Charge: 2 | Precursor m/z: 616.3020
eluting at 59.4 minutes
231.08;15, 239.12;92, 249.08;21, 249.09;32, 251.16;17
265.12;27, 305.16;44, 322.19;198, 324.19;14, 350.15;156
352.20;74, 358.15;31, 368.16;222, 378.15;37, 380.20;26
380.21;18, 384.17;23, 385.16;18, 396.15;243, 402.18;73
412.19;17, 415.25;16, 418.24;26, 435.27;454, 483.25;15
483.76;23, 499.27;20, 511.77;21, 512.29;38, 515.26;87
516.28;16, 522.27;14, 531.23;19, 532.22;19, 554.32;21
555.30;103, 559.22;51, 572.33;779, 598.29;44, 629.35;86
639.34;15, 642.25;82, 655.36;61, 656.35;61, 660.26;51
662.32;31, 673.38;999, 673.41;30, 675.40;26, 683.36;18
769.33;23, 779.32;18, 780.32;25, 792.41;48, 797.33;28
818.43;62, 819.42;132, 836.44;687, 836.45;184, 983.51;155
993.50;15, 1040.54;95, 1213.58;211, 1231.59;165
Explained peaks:
ion	m/z
y2 +FR	322.19
y3 +L	435.27
y4 +H	572.33
y5 +T	673.38
y6 +Y	836.44
y7 +F	983.51
y8 +G	1040.54
b3 +(+27.99)-YGF	396.15
b4 +Y	559.22
b5 +T	660.26
b6 +H	797.33
y2-NH3	305.16
y3-NH3	418.24
y4-NH3	555.30
y5-H2O	655.36
y5-NH3	656.35
y6-H2O	818.43
y6-NH3	819.42
y7-H2O^2+	483.25
y8-H2O^2+	511.77
b2-H2O	231.08
b3-H2O	378.15
b5-H2O	642.25
a3	368.16
a6	769.33
p	1231.59
internal TH	239.12
internal YT	265.12
internal THL	352.20
internal YTH	402.18
internal FYT	412.19
internal YTHL	515.26
Call: (+27.99)-YGFYTHLFR
Confidence: 90%
Modifications: formylation on the N-terminus | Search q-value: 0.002 | Measured neutral mass: 1230.589 Da

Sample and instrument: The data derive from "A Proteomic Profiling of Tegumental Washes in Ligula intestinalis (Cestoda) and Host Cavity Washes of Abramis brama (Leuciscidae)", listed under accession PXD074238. The sample: extract: PBS wash with protease inhibitors. Enzyme used for proteolysis: trypsin. Note that the instrument was timsTOF Pro.